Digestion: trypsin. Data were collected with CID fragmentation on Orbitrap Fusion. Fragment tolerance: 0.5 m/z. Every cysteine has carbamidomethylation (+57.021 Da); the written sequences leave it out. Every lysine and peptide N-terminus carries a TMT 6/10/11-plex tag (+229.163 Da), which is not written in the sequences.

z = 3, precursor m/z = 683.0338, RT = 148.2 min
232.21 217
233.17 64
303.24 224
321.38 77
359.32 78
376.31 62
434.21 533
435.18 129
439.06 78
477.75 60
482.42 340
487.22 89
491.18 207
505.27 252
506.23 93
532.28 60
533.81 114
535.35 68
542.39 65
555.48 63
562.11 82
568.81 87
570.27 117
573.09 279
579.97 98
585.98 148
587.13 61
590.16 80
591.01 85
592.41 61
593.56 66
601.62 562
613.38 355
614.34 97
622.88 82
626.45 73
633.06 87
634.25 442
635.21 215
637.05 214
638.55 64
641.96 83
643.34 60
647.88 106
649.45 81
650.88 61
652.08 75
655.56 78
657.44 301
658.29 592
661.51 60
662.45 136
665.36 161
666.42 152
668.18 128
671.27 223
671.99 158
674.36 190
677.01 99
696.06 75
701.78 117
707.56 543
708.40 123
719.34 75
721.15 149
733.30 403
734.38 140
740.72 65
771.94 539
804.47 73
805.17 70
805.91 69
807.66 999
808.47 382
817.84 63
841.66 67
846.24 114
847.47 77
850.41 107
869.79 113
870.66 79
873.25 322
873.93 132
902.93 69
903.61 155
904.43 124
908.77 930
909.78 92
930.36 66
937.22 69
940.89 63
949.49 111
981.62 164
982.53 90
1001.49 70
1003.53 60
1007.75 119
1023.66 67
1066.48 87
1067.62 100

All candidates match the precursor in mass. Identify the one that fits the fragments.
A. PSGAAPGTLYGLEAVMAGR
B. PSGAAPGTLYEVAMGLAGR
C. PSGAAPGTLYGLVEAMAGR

C, that is, PSGAAPGTLYGLVEAMAGR. Matched b and y ions by option: 13 for A, 10 for B and 15 for C.

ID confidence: 99%
Matched peaks: 807.66: b(15)++, 908.77: b(17)++, 658.29: b(12)++, 601.62: b(11)++, 707.56: b(13)++, 771.94: b(14)++, 434.21: y(4), 634.25: y(6), 733.30: y(7), 613.38: b(5), 482.42: b(9)-H2O++, 873.25: b(16)++, 573.09: b(10)++, 505.27: y(5), 303.24: y(3), 232.21: y(2), 635.21: y(6) iso1, 981.62: b(9), 903.61: y(9), 734.38: y(7) iso1, 435.18: y(4) iso1, 533.81: y(10)++, 614.34: b(5) iso1, 506.23: y(5) iso1, 982.53: b(9) iso1, 487.22: y(5)-H2O, 1066.48: y(10), 542.39: b(4)